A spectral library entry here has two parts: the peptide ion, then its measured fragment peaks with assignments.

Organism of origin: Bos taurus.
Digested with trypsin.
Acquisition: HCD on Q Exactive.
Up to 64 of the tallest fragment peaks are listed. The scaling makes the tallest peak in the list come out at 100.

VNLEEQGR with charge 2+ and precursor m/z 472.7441
147.113 18
158.092 14 y1-NH3
166.062 16
173.128 52
175.119 86 y1
185.092 23
187.144 42
190.053 17
201.123 16
214.119 23 b2
217.099 26
234.123 10
234.145 10
245.093 27
262.118 57
273.135 16
274.188 32
284.102 15
298.097 15
301.128 53 y5-NH3^2
303.978 17
306.158 27
321.178 18
360.199 11 y3
364.188 10
388.233 17
411.540 12
411.873 27
417.876 15
433.216 70
440.228 12
449.716 19
450.215 21
454.246 12
455.186 13
466.228 13
475.270 12
489.241 28 y4
499.255 22
518.241 20
520.247 83
557.781 10
560.280 27
588.312 20
589.316 27
596.266 13
614.278 40
618.283 32 y5
632.281 11
641.316 12
665.322 13
683.312 100
689.321 25
727.363 15
731.370 55 y6
746.326 52
754.401 12
760.359 10
780.340 13
797.356 25
828.379 11 y7-NH3
845.415 20 y7
898.419 15
899.424 27
Confidence: 0.99

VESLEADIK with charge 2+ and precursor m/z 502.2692
147.113 24 y1
157.134 9
171.077 8
173.129 17
175.119 9
189.087 24
197.129 8
201.124 52 a2
207.087 8
216.111 21
217.081 7
229.118 24 b2
235.076 30
242.149 8
244.095 7
245.077 8
252.110 69
253.086 59
260.197 24 y2
298.149 7
299.060 8
300.117 17
301.121 19
304.132 7
311.172 7
313.187 7
326.663 15
376.197 7
400.708 11
401.214 11
420.236 7
446.261 10 y4
448.229 23
451.267 10
462.241 12
464.192 9
470.234 10
484.229 7
484.332 16
485.318 20
492.798 8
498.225 7
500.287 7
516.234 7
560.302 7
561.305 9
575.305 10 y5
577.276 15
595.298 18
652.321 94
674.388 8
688.381 10 y6
690.363 20
706.366 6
723.393 23
734.367 12
751.390 100
759.425 7
760.384 7
775.420 53 y7
804.469 7
818.419 14
889.465 17
904.457 16 y8
Confidence: 0.99